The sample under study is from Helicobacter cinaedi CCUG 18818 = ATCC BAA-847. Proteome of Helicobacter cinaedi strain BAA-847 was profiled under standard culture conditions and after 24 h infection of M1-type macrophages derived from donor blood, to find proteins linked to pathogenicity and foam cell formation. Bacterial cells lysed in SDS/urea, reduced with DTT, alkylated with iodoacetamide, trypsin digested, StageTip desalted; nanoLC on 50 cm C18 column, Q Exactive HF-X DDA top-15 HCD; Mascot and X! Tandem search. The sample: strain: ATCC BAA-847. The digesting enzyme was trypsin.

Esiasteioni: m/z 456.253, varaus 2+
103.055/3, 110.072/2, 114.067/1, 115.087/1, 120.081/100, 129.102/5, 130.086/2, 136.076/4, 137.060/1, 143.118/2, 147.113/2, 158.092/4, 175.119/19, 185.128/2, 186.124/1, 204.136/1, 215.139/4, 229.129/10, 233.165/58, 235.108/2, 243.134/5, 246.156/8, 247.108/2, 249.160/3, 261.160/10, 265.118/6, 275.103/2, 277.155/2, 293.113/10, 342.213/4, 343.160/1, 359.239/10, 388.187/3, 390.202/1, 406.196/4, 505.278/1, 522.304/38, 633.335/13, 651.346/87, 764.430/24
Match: FLEYIAR
Assignment confidence: high, 99%
Molecular formula: C44H66N10O11 | Bond coverage: 6 of 6 | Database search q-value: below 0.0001 | Taxon: Helicobacter cinaedi | Neutral mass: 910.491 Da | Order taken from the database: none
Assigned peaks: 120.081 imm(F), 651.346 y5, 233.165 a2, 522.304 y4, 764.430 y6, 175.119 y1, 633.335 y5-H2O, 261.160 b2, 293.113 int(EY), 229.129 y2-NH3, 359.239 y3, 246.156 y2, 265.118 int(EY-CO), 243.134 int(LE), 136.076 imm(Y), 342.213 y3-NH3, 406.196 int(LEY), 158.092 y1-NH3, 215.139 int(LE-CO), 249.160 int(YI-CO), 388.187 int(LEY-H2O), 275.103 int(EY-H2O), 185.128 int(IA), 277.155 int(YI), 505.278 y4-NH3, 390.202 b3